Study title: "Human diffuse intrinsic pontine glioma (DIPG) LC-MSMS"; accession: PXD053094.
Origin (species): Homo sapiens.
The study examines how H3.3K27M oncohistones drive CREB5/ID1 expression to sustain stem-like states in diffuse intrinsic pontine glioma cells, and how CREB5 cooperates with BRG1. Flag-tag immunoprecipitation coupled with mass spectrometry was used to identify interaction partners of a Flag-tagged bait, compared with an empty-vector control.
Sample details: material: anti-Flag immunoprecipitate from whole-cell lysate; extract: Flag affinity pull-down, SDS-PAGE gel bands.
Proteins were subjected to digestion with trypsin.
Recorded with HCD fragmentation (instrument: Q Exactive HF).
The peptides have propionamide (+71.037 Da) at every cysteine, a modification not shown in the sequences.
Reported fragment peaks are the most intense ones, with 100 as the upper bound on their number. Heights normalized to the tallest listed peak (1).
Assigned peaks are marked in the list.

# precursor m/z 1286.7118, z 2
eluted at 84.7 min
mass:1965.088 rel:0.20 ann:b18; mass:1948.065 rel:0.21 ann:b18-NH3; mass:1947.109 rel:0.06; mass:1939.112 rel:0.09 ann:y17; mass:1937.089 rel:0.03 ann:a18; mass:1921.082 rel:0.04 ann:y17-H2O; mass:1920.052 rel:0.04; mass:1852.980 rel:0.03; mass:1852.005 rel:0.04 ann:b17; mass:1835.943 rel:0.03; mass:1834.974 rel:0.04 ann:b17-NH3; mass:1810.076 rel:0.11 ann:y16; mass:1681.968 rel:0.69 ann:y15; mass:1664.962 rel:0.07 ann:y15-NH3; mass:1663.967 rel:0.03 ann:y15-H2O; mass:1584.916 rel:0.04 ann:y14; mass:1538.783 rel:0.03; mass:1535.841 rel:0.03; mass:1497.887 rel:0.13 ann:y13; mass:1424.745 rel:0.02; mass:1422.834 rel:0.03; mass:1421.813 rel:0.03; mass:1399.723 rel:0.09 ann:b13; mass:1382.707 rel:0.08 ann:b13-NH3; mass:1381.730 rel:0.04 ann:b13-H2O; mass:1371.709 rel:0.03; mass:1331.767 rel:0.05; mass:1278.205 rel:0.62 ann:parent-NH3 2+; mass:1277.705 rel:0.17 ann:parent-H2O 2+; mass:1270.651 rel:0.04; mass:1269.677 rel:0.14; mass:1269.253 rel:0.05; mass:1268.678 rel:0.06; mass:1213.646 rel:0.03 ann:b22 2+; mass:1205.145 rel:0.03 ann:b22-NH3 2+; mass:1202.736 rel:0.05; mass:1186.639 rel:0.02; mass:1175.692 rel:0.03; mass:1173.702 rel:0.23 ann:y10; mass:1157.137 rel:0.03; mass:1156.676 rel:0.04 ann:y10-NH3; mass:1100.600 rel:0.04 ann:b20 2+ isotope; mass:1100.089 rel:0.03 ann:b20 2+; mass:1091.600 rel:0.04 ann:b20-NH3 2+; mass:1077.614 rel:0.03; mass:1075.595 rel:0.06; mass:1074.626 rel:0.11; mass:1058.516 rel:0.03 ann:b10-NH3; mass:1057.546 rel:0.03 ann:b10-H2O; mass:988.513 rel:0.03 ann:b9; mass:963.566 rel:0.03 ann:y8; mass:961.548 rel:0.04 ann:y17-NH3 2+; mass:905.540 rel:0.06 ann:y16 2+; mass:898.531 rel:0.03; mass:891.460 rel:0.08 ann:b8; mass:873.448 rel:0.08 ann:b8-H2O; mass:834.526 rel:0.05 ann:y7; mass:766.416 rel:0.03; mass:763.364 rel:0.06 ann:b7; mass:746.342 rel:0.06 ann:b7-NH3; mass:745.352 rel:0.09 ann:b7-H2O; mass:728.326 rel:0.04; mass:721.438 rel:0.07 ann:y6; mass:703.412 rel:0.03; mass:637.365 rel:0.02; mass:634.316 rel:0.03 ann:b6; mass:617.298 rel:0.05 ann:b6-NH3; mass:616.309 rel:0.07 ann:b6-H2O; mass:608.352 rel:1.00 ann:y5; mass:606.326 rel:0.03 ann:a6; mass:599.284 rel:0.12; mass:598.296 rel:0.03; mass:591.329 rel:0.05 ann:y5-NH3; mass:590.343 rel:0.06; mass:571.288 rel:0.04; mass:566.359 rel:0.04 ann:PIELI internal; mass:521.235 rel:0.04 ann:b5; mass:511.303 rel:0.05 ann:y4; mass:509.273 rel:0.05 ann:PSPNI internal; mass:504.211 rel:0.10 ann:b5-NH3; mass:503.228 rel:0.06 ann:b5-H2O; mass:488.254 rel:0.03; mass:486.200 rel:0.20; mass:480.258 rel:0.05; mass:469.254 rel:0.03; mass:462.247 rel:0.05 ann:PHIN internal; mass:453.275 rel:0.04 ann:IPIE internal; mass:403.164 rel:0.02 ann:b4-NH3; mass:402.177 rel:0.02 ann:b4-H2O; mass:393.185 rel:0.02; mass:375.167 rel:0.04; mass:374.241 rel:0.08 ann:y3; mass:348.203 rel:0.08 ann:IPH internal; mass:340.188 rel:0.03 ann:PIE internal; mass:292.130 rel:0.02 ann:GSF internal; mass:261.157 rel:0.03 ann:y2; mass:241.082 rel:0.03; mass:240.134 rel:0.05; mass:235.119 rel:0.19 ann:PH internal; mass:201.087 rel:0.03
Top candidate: QGSFTIEKPSPNIPIELIPHINK (99%)
PTMs: none
Precursor error: +1.2 ppm
Share of listed intensity explained: 76%
Protein's organism: Homo sapiens
Order taken from the database: Q1-T5, P11-I13, P14-I15